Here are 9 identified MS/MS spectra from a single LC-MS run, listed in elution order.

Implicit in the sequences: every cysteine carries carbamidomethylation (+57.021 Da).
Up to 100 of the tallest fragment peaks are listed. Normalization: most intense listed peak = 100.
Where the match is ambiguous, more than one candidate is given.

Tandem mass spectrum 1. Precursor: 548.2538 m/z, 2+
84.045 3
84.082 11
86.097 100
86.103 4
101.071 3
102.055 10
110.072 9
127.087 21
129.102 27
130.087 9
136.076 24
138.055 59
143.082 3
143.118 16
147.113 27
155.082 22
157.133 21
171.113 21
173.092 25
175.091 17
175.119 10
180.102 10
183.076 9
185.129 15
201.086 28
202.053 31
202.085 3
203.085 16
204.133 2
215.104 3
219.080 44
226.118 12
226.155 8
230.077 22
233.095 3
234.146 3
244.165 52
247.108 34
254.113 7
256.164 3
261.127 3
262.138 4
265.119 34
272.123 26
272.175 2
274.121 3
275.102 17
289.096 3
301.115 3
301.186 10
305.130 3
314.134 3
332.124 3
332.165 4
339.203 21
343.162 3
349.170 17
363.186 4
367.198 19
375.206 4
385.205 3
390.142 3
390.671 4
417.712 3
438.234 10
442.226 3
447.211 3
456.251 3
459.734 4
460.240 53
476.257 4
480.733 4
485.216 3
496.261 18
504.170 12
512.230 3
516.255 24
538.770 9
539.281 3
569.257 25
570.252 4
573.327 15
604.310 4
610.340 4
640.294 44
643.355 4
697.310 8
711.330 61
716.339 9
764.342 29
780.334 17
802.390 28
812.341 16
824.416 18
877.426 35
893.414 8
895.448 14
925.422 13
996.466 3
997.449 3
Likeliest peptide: AM(ox)ICQTMPK
Estimated confidence: 99%
Other candidates: none found
Marked peaks: 86.097 (imm(L/I)), 244.165 (y2), 219.080 (b2), 877.426 (y7), 764.342 (y6), 147.113 (y1), 129.102 (y1-H2O), 516.255 (parent-CH4SO²⁺), 155.082 (b2-CH4SO), 84.082 (imm(K-NH3)), 130.087 (y1-NH3), 226.155 (y2-H2O), 604.310 (y5), 375.206 (y3), 476.257 (y4), 332.165 (b3), 101.071 (imm(Q)), 84.045 (imm(Q-NH3)), 390.142 (internal CQT)
Apparently also in the isolation window: EAALAAGYSDK, charge 2, m/z 548.27; its peaks: 201.086 (b2), 262.138 (y2), 272.123 (b3), 349.170 (y3), 569.257 (y5), 640.294 (y6), 711.330 (y7), 824.416 (y8), 895.448 (y9)

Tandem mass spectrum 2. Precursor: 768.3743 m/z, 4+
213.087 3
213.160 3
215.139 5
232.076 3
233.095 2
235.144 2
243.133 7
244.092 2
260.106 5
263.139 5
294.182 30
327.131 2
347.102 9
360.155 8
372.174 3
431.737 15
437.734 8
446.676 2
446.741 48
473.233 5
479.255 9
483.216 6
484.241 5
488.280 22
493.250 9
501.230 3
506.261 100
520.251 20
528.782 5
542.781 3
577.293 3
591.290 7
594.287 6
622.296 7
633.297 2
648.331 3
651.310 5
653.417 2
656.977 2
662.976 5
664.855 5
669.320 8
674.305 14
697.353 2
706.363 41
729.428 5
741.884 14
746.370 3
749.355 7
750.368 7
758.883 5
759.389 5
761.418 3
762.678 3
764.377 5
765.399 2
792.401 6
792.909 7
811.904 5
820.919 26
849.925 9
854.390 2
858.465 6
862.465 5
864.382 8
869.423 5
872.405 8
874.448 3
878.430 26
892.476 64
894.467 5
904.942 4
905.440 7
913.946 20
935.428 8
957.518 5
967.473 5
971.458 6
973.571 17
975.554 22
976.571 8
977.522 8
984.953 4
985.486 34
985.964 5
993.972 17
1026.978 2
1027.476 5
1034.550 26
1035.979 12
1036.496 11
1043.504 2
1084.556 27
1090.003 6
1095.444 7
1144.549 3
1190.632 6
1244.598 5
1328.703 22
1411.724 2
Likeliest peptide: GFGFGHAPTLVCADGTAPAVHDPRPNSGHK
Estimated confidence: 90%
Other candidates: none found
Marked peaks: 892.476 (y8), 446.741 (y8²⁺), 706.363 (y13²⁺), 985.486 (b10), 1084.556 (b11), 878.430 (y17²⁺), 820.919 (y16²⁺), 913.946 (y18²⁺), 520.251 (internal PAVHD), 993.972 (y19²⁺), 741.884 (y14²⁺), 674.305 (b7), 347.102 (internal CAD), 493.250 (b10²⁺), 437.734 (y8-H2O²⁺), 872.405 (b9), 905.440 (b19-H2O²⁺), 622.296 (y6-NH3), 792.909 (y15²⁺ 13C), 792.401 (y15²⁺), 1090.003 (b22²⁺), 869.423 (y17-H2O²⁺), 215.139 (internal TL), 662.976 (y19³⁺), 260.106 (internal VC), 967.473 (b10-H2O), 811.904 (y16-H2O²⁺), 484.241 (b10-H2O²⁺), 1244.598 (b12), 904.942 (y18-H2O²⁺), 984.953 (y19-H2O²⁺), 213.160 (internal LV), 232.076 (internal CA), 542.781 (b11²⁺), 1144.549 (y10), 213.087 (internal DP), 697.353 (y13-H2O²⁺), 1043.504 (y20²⁺), 854.390 (b9-H2O), 1411.724 (y13), 244.092 (internal ADG)

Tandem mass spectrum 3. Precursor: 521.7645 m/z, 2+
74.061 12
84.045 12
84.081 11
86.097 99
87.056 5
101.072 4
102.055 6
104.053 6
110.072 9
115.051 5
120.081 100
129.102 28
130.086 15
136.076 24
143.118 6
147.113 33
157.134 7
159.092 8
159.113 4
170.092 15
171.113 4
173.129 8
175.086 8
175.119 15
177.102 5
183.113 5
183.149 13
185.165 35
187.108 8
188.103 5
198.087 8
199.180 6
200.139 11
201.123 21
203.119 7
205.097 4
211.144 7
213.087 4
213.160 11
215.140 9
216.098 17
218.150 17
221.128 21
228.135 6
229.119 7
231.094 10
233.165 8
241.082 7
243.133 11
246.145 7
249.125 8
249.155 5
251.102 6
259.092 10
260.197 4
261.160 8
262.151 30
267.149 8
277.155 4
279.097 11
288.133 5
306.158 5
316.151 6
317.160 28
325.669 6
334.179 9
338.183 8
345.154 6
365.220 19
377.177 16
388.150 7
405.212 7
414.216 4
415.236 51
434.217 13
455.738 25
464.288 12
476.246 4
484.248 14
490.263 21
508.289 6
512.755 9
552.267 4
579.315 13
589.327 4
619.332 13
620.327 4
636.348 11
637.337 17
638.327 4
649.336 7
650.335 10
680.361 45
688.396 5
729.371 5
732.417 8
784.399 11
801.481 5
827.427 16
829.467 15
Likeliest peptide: GGTFTDVFAK
Estimated confidence: 99%
Other candidates: none found
Marked peaks: 120.081 (imm(F)), 680.361 (y6), 147.113 (y1), 129.102 (y1-H2O), 455.738 (y8-H2O²⁺), 201.123 (y2-NH3), 365.220 (y3), 218.150 (y2), 216.098 (b3), 827.427 (y7), 130.086 (y1-NH3), 484.248 (y9-H2O²⁺), 579.315 (y5), 74.061 (imm(T)), 464.288 (y4), 84.081 (imm(K-NH3)), 200.139 (y2-H2O), 512.755 (parent-H2O²⁺), 198.087 (b3-H2O), 405.212 (y7-H2O²⁺), 316.151 (internal TDV), 345.154 (b4-H2O), 87.056 (a2), 188.103 (a3), 115.051 (b2), 414.216 (y7²⁺)

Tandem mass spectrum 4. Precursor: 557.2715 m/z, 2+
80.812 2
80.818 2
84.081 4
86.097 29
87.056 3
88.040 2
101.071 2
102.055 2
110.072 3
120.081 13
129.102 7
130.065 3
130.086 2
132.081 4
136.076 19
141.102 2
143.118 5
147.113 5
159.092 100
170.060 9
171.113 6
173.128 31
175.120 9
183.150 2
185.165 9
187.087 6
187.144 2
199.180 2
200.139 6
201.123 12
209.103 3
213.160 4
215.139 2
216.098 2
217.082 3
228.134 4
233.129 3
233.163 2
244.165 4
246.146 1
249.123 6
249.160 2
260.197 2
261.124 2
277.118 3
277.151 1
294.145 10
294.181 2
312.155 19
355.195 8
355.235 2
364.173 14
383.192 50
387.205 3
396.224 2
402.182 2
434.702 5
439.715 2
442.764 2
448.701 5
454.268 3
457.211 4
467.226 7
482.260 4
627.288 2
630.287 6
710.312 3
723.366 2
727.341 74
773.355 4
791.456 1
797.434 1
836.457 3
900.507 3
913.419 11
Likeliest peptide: SLWPYYER
Estimated confidence: 98%
Other candidates: none found
Marked peaks: 159.092 (imm(W)), 727.341 (y5), 173.128 (a2), 86.097 (imm(L/I)), 136.076 (imm(Y)), 364.173 (y5²⁺), 201.123 (b2), 913.419 (y6), 175.120 (y1), 467.226 (y3), 630.287 (y4), 448.701 (y6-NH3²⁺), 457.211 (y6²⁺), 233.129 (internal PY-CO), 387.205 (b3), 710.312 (y5-NH3), 261.124 (internal PY), 102.055 (imm(E))

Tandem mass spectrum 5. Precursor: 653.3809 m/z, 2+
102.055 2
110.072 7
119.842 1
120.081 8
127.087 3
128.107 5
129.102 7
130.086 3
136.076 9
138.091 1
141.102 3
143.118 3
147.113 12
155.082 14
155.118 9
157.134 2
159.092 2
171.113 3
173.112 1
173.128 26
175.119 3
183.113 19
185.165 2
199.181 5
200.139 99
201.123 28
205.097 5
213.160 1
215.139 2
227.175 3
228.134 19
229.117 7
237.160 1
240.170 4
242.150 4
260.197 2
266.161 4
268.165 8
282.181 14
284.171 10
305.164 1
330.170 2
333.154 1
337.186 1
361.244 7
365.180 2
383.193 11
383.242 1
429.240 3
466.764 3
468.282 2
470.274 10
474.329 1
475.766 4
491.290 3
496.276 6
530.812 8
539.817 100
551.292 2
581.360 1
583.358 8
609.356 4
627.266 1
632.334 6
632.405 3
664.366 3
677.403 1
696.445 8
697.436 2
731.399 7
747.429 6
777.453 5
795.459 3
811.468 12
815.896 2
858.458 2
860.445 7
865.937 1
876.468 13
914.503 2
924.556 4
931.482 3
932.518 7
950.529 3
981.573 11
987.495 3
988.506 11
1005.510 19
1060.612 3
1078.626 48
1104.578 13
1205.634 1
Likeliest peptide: NIPGIDLISVHK
Estimated confidence: 99%
Other candidates: none found
Marked peaks: 539.817 (y10²⁺), 200.139 (a2), 1078.626 (y10), 228.134 (b2), 155.082 (internal PG), 811.468 (y7), 147.113 (y1), 383.193 (internal PGID), 981.573 (y9), 284.171 (y2), 470.274 (y4), 530.812 (y10-H2O²⁺), 696.445 (y6), 268.165 (internal IPG), 583.358 (y5), 229.117 (internal ID), 129.102 (y1-H2O), 110.072 (imm(H)), 496.276 (internal PGIDL), 199.181 (internal LI-CO), 266.161 (y2-H2O), 924.556 (y8), 130.086 (y1-NH3), 227.175 (internal LI), 491.290 (y9²⁺), 171.113 (internal GI), 143.118 (internal GI-CO), 127.087 (internal PG-CO), 1060.612 (y10-H2O), 365.180 (b4-NH3), 383.242 (y3)
Apparently also in the isolation window: VTVEEDGTITIK, charge 2, m/z 652.85; its peaks: 201.123 (b2), 260.197 (y2), 361.244 (y3), 474.329 (y4), 747.429 (y7), 876.468 (y8), 1005.510 (y9), 1104.578 (y10), 1205.634 (y11)

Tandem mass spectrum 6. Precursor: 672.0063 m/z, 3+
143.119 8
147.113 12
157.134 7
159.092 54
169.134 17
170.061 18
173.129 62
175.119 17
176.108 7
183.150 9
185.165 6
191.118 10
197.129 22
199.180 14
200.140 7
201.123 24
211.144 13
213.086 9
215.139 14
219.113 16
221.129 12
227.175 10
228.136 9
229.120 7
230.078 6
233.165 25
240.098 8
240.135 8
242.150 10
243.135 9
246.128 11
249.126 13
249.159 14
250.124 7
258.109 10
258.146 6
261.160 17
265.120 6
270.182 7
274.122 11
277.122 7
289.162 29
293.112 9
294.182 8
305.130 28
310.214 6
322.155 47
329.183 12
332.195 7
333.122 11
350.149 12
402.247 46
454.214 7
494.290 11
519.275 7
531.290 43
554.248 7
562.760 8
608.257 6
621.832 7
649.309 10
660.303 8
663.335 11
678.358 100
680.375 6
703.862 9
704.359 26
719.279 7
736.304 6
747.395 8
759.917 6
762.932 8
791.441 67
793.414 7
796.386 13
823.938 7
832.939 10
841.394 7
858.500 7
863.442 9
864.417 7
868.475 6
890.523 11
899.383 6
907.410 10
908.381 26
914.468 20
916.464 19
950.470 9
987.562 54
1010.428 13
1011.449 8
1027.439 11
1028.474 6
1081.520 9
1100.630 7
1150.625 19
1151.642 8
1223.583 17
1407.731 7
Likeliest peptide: WYEQEKYPVIFEIGGR
Estimated confidence: 99%
Other candidates: none found
Marked peaks: 678.358 (y6), 791.441 (y7), 159.092 (imm(W)), 987.562 (y9), 322.155 (a2), 402.247 (y4), 531.290 (y5), 289.162 (y3), 233.165 (internal IF-CO), 197.129 (internal PV), 914.468 (y15²⁺), 1150.625 (y10), 1223.583 (b9), 175.119 (y1), 261.160 (internal IF), 169.134 (internal PV-CO), 215.139 (internal EI-CO), 1010.428 (b7-NH3), 350.149 (b2), 494.290 (y9²⁺), 1027.439 (b7), 890.523 (y8), 832.939 (y14²⁺), 258.109 (internal EQ), 293.112 (internal YE), 863.442 (b13²⁺), 228.136 (internal IGG), 243.135 (internal EI), 240.098 (internal EQ-H2O), 240.135 (internal EK-H2O), 562.760 (b8²⁺), 719.279 (b5-NH3), 554.248 (b8-NH3²⁺), 823.938 (y14-H2O²⁺), 310.214 (internal PVI), 265.120 (internal YE-CO), 258.146 (internal EK), 736.304 (b5)

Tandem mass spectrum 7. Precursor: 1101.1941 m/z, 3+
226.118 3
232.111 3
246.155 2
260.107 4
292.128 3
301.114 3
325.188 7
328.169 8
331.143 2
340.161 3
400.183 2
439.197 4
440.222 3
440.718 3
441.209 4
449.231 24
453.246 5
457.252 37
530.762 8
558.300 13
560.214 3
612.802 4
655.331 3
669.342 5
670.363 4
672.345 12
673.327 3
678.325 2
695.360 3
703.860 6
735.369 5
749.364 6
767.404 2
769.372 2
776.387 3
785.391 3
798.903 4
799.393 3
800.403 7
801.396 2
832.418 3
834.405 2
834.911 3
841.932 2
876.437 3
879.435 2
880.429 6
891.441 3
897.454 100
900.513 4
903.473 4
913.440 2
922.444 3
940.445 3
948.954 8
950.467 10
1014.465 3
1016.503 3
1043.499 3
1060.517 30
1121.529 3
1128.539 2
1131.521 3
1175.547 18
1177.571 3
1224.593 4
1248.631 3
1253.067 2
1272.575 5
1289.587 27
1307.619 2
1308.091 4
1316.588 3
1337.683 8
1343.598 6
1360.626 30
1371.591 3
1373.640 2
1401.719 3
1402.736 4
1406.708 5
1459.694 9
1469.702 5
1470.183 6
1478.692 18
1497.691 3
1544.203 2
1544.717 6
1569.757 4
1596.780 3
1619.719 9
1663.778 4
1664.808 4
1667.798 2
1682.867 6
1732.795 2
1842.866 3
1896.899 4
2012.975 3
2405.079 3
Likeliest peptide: LTMPNIQLEHAGTYLCVANDYPQNTPNAR
Estimated confidence: 99%
Other candidates: none found
Marked peaks: 897.454 (y8), 457.252 (y4), 1060.517 (y9), 1360.626 (y12), 1289.587 (y11), 449.231 (y8²⁺), 1175.547 (y10), 1478.692 (y26²⁺), 558.300 (y5), 672.345 (y6), 1459.694 (y13), 1619.719 (y14), 328.169 (b3-H2O), 530.762 (y9²⁺), 325.188 (internal PNI), 800.403 (y7), 1470.183 (y26-NH3²⁺), 1343.598 (y12-NH3), 703.860 (b13²⁺), 1544.717 (y27²⁺ 13C), 1682.867 (b15), 880.429 (y8-NH3), 453.246 (internal PNIQ), 1272.575 (y11-NH3), 1406.708 (b13), 1469.702 (y26-H2O²⁺), 260.107 (internal CV), 441.209 (internal PQNT), 1569.757 (b14), 1308.091 (y23-NH3²⁺), 670.363 (b6), 340.161 (internal PQN), 785.391 (b14²⁺), 1043.499 (y9-NH3), 1248.631 (b11), 776.387 (b14-H2O²⁺), 301.114 (internal AND), 440.222 (y4-NH3), 440.718 (y8-NH3²⁺), 1121.529 (b20²⁺), 1842.866 (b16), 226.118 (internal PQ), 232.111 (internal CV-CO), 1131.521 (y20²⁺), 2012.975 (b18), 1544.203 (y27²⁺), 1732.795 (y15), 879.435 (y8-H2O), 841.932 (b15²⁺), 246.155 (y2), 331.143 (internal CVA), 400.183 (internal VAND), 1307.619 (y23-H2O²⁺), 913.440 (b16-NH3²⁺)

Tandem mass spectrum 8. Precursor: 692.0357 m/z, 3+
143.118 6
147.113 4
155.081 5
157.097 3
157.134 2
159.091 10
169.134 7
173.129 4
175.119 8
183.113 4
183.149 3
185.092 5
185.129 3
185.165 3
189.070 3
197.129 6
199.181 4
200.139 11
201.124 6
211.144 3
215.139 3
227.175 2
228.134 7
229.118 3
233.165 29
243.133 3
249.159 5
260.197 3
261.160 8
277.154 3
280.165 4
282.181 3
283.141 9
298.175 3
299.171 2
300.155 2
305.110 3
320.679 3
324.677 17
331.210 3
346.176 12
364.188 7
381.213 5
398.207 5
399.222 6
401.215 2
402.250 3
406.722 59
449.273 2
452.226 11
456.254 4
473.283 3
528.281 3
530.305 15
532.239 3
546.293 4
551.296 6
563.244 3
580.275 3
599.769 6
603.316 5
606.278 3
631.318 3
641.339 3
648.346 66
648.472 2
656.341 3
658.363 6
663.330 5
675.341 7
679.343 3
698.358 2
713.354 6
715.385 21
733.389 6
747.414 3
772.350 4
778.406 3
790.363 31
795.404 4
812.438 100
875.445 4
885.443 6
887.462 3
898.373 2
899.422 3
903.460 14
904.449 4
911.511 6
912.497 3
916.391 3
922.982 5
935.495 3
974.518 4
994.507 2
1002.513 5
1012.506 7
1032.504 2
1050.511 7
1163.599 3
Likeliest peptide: FIPSLTFEDIVPGQGAAGVR
Estimated confidence: 95%
Other candidates: none found
Marked peaks: 812.438 (y9), 406.722 (y9²⁺), 233.165 (a2), 715.385 (y8), 530.305 (y6), 283.141 (internal PGQ), 175.119 (y1), 261.160 (b2), 1050.511 (b9), 228.134 (internal AGV), 911.511 (y10), 658.363 (y7), 399.222 (internal PSLT), 398.207 (y9-NH3²⁺), 456.254 (y10²⁺), 795.404 (y9-NH3), 546.293 (internal PSLTF), 280.165 (internal IPS-H2O), 473.283 (y5), 331.210 (y3), 641.339 (y7-NH3), 935.495 (b8), 1163.599 (b10), 402.250 (y4), 298.175 (internal IPS), 698.358 (y8-NH3), 299.171 (internal AAGV), 1032.504 (b9-H2O)

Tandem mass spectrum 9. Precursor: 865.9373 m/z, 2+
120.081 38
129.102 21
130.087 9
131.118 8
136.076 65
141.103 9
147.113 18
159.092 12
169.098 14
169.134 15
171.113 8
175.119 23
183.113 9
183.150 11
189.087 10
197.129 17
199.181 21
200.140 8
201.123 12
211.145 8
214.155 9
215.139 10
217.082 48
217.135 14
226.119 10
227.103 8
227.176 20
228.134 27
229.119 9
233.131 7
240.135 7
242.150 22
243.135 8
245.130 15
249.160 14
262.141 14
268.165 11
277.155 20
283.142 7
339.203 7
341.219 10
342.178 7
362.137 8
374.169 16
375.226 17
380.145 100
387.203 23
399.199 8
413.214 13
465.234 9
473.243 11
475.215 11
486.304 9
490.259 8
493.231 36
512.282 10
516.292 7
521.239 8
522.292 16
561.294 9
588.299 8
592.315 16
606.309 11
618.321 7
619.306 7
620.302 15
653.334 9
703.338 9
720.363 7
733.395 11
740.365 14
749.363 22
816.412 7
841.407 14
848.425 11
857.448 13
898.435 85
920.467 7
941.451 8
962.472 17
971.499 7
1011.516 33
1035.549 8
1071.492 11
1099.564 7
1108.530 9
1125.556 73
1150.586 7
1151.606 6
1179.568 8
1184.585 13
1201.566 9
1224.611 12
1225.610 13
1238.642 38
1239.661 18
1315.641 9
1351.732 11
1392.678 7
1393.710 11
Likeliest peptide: SEYLLNIGTSMFLDK
Estimated confidence: 99%
Other candidates: none found
Marked peaks: 380.145 (b3), 898.435 (y8), 1125.556 (y10), 136.076 (imm(Y)), 217.082 (b2), 120.081 (imm(F)), 1238.642 (y11), 493.231 (b4), 1011.516 (y9), 228.134 (internal LN), 199.181 (internal LL-CO), 129.102 (y1-H2O), 227.176 (internal LL), 277.155 (internal YL), 147.113 (y1), 375.226 (y3), 522.292 (y4), 249.160 (internal YL-CO), 841.407 (y7), 262.141 (y2), 740.365 (y6), 201.123 (internal LD-CO), 1351.732 (y12), 475.215 (b4-H2O), 606.309 (b5), 189.087 (a2), 341.219 (internal LLN), 130.087 (y1-NH3), 465.234 (a4), 703.338 (b6-NH3), 1108.530 (y10-NH3), 229.119 (internal LD), 653.334 (y5), 171.113 (internal IG), 200.140 (internal LN-CO), 588.299 (b5-H2O), 362.137 (b3-H2O), 720.363 (b6), 816.412 (b7-NH3)

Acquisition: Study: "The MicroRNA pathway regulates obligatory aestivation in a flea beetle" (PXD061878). The biological material was derived from Psylliodes chrysocephalus. The sample: material: whole body, adult females (pool of 4). Digestion protease: trypsin. Instrument used: Q Exactive. Fragmentation used: HCD.